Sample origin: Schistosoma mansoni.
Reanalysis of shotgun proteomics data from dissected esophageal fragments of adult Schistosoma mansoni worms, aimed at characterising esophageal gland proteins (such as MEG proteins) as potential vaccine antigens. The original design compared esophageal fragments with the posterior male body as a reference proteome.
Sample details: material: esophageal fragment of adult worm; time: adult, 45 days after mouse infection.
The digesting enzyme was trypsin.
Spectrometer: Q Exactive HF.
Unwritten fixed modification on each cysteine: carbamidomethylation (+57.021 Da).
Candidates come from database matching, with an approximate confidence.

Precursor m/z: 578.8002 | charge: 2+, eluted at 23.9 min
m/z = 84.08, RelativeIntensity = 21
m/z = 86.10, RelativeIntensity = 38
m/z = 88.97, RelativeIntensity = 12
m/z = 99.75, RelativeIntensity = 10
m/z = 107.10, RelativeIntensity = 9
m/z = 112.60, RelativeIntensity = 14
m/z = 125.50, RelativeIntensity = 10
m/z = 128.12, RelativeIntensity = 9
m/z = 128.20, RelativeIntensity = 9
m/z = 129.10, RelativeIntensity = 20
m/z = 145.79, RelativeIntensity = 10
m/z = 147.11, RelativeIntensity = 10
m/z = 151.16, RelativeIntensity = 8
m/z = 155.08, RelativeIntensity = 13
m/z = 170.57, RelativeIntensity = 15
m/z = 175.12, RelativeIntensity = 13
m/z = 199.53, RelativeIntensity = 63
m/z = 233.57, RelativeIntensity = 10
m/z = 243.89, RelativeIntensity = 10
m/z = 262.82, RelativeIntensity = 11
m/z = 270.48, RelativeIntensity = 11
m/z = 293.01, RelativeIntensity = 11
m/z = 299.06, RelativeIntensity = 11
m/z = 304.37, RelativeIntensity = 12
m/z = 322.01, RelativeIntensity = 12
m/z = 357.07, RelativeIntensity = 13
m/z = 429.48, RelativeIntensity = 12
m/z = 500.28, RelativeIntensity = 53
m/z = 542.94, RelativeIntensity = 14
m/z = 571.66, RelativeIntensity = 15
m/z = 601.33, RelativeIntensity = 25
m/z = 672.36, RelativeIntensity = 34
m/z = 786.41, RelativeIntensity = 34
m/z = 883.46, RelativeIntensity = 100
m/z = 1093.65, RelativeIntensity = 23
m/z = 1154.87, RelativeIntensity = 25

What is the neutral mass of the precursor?
1155.586 Da, where the mass equals 2 times (m/z − 1.00728).

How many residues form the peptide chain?
Its length is 11 residues.

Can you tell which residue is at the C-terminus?
Arginine, symbol R.

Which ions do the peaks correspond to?
175.12: y1, 500.28: y4, 601.33: y5, 672.36: y6, 786.41: y7, 883.46: y8, 155.08: b2-H2O

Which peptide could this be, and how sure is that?
ATTPNATPVER
ID confidence: 99%
Other possibilities: none close

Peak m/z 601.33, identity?
At m/z 601.33 the ion is y5, which denotes the last 5 residues (TPVER), charge 1+.

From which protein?
SANT domain-containing protein (G4VDP8), residues 112 to 122.

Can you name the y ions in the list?
y1, y4, y5, y6, y7 and y8.